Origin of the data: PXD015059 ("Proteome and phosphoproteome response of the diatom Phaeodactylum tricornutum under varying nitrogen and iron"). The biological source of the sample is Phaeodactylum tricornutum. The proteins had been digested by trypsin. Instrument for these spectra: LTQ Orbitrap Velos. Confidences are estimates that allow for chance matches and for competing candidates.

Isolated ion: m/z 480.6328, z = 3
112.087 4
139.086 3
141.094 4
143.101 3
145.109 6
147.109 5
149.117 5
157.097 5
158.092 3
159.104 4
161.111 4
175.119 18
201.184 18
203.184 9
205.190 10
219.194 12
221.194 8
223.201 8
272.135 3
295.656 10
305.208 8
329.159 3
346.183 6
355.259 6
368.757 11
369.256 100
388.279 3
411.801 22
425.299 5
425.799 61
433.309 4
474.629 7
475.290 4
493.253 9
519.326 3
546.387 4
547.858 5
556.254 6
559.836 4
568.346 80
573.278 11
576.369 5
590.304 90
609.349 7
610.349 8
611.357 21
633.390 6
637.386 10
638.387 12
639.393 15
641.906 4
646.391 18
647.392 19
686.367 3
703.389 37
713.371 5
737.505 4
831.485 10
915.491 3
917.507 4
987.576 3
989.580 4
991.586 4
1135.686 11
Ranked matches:
1. [iTRAQ8plex]-K[iTRAQ8plex]LPFGNR	99%
Mods: an iTRAQ 8-plex tag on the N-terminus and an iTRAQ 8-plex tag on K1
Calculated mass: 1438.8870 Da
Mass error: -7.2 ppm
Cleavages seen: 6 of 6
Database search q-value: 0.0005
Observed mass: 1438.877 Da
Stretches of unproven order: none
Peak labels:
112.087 immonium R-NH3
158.092 y1-NH3
175.119 y1
272.135 y2-NH3
295.656 y5++
329.159 y3-NH3
346.183 y3
369.256 b1++
425.799 b2++
474.629 parent-H2O+++
493.253 y4
547.858 b4++
573.278 y5-NH3
576.369 b5++
590.304 y5
633.390 b6++
686.367 y6-NH3
703.389 y6
737.505 b1